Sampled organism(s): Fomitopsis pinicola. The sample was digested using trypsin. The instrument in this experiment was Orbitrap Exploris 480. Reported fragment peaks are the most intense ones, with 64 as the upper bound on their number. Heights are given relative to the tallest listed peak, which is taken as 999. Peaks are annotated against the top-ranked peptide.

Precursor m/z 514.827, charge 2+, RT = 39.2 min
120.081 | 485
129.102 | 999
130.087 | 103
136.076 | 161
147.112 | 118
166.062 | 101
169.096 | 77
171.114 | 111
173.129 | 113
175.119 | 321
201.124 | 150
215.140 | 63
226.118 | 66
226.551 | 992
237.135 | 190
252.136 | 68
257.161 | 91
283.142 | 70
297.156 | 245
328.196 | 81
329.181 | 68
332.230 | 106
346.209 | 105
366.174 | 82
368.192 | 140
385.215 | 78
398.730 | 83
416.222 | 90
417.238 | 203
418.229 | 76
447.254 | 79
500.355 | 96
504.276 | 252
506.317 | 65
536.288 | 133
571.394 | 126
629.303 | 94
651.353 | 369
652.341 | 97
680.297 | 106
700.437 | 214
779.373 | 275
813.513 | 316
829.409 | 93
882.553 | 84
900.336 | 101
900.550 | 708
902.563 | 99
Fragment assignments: 900.55 = y(8), 175.12 = y(1), 813.51 = y(7), 700.44 = y(6), 571.39 = y(5), 500.36 = y(4), 257.16 = y(2)-NH3, 882.55 = y(8)-H2O, 506.32 = precursor-NH3++
Possible peptides:
#1 KSLEALIVR: 0.99
Modifications: none; Calculated mass: 1027.6390 Da; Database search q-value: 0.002; Order not shown by the fragments: L6-V8
Further peaks fit a co-eluting peptide: VHEGLQDIFGDKGK [z=3] - 147.11 = y(1), 237.14 = b(2), 332.23 = y(3), 366.17 = b(3), 447.25 = y(4), 504.28 = y(5), 779.37 = b(7)